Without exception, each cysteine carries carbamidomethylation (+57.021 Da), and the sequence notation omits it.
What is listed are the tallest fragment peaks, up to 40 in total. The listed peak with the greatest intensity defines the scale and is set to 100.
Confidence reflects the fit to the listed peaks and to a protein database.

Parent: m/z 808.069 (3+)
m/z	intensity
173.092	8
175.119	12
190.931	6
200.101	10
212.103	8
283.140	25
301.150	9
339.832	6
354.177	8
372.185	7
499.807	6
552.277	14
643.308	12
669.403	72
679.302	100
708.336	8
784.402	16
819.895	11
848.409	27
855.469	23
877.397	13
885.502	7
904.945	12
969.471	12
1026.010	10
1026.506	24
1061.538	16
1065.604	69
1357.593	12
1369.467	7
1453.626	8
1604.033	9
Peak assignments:
- 175.119: y1 +R
- 669.403: y6
- 855.469: y8 +AD
- 1065.604: y10 +PL
- 819.895: y15^2
- 848.409: y16^2 +G
- 904.945: y17^2 +L
- 969.471: y18^2 +E
- 1026.010: y19^2 +L
- 1061.538: y20^2 +A
- 200.101: b3 +AGA
- 301.150: b4 +T
- 372.185: b5 +A
- 1357.593: b14
- 283.140: b4-H2O
- 354.177: b5-H2O
- 173.092: AT internal
- 1026.506: y19^2+i
Proposed sequence: AGATALELGVAYSDPLADGPVIQR and a calcium ion in place of two protons (+37.947 Da), position not fixed by the fragments
Confidence in the match: low
Observed mass: 2421.185 Da

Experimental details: Species in the dataset: Escherichia coli and Bacillus subtilis subsp. subtilis 6051-HGW. Recorded for this sample: strain: ATCC 6051; material: cells; medium: Bacillus minimal medium with glucose; treatment: glucose-2-13C labeling; dose: 0% 13C2 glucose (natural abundance). Protein cleavage by trypsin. Note that the data were acquired on Q Exactive Plus with HCD fragmentation.